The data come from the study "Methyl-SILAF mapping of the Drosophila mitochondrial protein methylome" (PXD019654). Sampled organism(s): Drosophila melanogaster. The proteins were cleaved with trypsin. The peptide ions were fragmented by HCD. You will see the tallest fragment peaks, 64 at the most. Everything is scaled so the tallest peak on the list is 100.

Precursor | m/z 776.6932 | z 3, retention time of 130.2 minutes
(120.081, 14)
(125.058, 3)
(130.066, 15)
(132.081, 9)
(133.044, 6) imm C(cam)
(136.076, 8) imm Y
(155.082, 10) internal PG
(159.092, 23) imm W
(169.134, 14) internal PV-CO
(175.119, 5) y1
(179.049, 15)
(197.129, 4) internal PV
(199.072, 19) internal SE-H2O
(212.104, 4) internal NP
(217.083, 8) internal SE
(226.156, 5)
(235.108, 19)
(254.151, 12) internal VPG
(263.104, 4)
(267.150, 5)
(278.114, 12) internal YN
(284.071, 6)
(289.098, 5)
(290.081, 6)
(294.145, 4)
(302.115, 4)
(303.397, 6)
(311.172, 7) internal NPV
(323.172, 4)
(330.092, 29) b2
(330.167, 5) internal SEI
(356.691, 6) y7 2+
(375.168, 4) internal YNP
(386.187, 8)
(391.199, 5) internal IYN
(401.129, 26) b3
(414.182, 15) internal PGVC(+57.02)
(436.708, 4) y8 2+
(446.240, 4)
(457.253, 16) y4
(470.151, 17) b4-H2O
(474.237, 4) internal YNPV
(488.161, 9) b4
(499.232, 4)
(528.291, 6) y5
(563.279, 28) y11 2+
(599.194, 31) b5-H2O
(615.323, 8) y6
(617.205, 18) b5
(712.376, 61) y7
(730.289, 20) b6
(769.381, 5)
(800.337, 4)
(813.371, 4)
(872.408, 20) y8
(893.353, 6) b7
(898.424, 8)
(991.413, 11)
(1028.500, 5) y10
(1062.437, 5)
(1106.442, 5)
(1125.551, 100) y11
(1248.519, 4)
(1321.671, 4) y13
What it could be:
  C(+39.99)WASEIYNPVPGVC(+57.02)PSAPANR, probability 0.75
Observed mass: 2327.058 Da